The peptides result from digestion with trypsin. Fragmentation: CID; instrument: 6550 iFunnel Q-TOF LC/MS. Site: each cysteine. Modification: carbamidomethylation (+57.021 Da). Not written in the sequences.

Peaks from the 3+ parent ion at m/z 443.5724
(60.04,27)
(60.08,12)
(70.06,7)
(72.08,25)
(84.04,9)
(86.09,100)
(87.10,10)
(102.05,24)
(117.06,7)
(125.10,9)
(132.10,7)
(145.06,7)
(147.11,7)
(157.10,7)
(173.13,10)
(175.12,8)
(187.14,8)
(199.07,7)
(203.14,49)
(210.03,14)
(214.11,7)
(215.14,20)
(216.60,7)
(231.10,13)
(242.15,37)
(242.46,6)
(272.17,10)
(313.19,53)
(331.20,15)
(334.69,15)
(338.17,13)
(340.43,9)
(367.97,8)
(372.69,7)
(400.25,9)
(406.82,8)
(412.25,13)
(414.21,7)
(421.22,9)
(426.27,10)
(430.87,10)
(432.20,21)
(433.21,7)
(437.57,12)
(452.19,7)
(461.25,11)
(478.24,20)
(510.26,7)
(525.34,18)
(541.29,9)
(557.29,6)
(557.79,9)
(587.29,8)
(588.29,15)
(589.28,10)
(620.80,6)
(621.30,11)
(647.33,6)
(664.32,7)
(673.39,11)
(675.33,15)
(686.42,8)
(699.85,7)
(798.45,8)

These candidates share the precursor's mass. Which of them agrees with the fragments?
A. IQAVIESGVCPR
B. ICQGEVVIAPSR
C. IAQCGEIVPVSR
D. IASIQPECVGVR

Best fit: A
Matched b and y ions stand at 10 for A, 1 for B, 1 for C and 0 for D.

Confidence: 0.99
Fragment ions:
imm. L/I 86.09
b3+ 313.19
b2+ 242.15
imm. S 60.04
imm. V 72.08
imm. E 102.05
y3+ 432.20
b5+ 525.34
y5+ 588.29
y6+ 675.33
b4+ 412.25
p-H2O+++ 437.57
y2+ 272.17
imm. L/I M+1 87.10
imm. E-H2O 84.04
b8+ 798.45
y3++ 216.60
imm. P 70.06